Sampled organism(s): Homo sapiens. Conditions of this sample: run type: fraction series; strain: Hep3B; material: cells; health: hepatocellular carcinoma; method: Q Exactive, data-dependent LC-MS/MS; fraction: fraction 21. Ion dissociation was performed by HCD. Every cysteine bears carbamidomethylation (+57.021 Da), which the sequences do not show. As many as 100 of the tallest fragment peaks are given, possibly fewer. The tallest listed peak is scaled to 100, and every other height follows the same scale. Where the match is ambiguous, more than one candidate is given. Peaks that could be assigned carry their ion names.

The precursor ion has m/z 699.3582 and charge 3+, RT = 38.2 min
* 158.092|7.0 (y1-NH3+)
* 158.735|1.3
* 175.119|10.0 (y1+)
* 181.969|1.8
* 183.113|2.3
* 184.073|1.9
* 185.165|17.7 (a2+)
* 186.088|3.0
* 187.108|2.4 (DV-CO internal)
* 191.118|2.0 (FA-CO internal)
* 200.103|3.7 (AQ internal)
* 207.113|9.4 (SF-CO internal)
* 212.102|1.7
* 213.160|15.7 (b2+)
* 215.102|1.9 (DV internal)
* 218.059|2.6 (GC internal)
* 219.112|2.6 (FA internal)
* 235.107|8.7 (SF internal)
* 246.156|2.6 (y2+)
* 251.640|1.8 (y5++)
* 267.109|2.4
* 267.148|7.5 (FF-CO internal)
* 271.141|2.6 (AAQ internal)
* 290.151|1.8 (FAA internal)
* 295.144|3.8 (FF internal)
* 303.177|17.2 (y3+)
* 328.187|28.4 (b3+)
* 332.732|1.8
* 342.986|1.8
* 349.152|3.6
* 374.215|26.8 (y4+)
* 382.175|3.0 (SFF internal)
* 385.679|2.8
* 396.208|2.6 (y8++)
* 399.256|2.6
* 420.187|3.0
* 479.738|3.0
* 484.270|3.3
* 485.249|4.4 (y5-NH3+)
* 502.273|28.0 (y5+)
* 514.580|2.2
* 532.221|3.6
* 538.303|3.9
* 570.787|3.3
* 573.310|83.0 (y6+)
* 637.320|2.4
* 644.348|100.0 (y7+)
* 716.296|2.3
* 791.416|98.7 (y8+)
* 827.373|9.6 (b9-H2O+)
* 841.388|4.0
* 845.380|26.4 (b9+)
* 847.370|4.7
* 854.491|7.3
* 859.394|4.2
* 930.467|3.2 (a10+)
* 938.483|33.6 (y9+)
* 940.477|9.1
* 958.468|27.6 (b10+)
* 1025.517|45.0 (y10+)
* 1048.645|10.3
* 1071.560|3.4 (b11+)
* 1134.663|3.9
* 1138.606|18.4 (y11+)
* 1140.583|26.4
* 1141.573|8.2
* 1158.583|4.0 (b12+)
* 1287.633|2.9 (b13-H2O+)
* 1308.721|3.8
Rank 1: VLDVGCGSGILSFFAAQAGAR (very strong)
PTMs: only the fixed ones
Formula: C92H146N26O28S
Mass error: +0.3 ppm
Share of listed intensity explained: 83%
Bonds covered: 14 of 20
Protein: Histone-arginine methyltransferase CARM1 (CARM1, Q86X55)
Position in protein: 188-208
Protein's organism: Homo sapiens
Observed mass: 2095.053 Da